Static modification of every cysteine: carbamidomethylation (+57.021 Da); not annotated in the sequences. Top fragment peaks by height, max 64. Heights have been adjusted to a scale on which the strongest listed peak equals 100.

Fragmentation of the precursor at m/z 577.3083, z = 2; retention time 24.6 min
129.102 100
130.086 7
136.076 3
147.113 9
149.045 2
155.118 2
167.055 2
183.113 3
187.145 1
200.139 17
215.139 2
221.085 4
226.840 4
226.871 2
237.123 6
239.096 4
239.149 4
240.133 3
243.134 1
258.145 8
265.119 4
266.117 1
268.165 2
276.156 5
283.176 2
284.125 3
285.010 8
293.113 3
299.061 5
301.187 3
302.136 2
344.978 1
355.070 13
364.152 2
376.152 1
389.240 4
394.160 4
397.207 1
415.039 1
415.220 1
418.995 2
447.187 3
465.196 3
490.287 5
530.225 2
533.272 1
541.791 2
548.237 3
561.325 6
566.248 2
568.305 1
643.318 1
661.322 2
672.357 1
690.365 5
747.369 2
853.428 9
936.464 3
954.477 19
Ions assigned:
y1: 147.113
y2: 276.156
y3: 389.240
y4: 490.287
y5: 561.325
y6: 690.365
y7: 853.428
y8: 954.477
y9++: 541.791
b2: 200.139
b3: 301.187
y1-H2O: 129.102
y1-NH3: 130.086
y2-H2O: 258.145
y6-H2O: 672.357
y8-H2O: 936.464
y9-NH3++: 533.272
b2-NH3: 183.113
b3-H2O: 283.176
b7-H2O: 747.369
prec-H2O++: 568.305
EAT-H2O internal: 284.125
EAT internal: 302.136
YEA internal: 364.152
TYE-H2O internal: 376.152
TYE internal: 394.160
EATL internal: 415.220
TYEA internal: 465.196
imm. Y: 136.076
Best candidate: AKTYEATLEK
Certainty: confident
Modified residues: none; Elemental formula: C51H84N12O18; Calculated monoisotopic mass: 1152.6027 Da; Mass error: -0.5 ppm; Explained intensity: 72%; Bond coverage: 9 of 9; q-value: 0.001; From protein: Albumin (ALB, P35747); Taxon: Equus caballus; Cleavage: one end was not made by the enzyme

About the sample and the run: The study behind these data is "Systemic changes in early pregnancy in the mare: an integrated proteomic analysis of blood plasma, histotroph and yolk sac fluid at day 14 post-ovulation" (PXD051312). The sample comes from Equus caballus. Conditions of this sample: health: non-pregnant; time: day 14 post-ovulation. enzyme=trypsin. Method used for fragmentation: HCD.